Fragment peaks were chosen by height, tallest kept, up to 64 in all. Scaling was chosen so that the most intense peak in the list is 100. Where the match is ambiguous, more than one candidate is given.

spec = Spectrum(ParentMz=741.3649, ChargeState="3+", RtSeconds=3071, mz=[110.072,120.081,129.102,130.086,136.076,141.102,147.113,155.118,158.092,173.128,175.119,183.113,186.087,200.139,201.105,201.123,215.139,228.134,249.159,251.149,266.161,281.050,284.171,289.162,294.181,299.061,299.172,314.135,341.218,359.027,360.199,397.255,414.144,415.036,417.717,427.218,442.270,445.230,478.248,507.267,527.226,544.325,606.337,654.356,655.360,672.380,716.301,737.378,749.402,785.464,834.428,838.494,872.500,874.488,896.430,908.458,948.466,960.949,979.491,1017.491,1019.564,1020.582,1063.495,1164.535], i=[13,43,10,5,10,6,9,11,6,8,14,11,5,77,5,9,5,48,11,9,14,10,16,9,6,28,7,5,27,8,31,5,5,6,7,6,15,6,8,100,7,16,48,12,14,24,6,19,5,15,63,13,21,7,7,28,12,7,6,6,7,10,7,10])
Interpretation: NIITTELN[Deamidated]SATDNPMVFANR [80%] / NIITTELNSATDNPMVFANR as its M+1 isotope [15%]
The 1 Da shift has two readings: isotope or deamidation.
Neutral mass: 2221.073 Da
Explained peaks (best match):
- imm(F), 120.081
- y1-NH3, 158.092
- y1, 175.119
- internal AN, 186.087
- a2, 200.139
- internal IT, 215.139
- b2, 228.134
- y2, 289.162
- b3, 341.218
- y3, 360.199
- y7²⁺, 417.717
- b4, 442.270
- internal ITTE, 445.230
- y4, 507.267
- y5, 606.337
- y6, 737.378
- y7, 834.428
- y8, 948.466
- y9, 1063.495
- y10, 1164.535

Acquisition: Sample from Homo sapiens. Protease for the digest: trypsin. Ion dissociation was performed by HCD.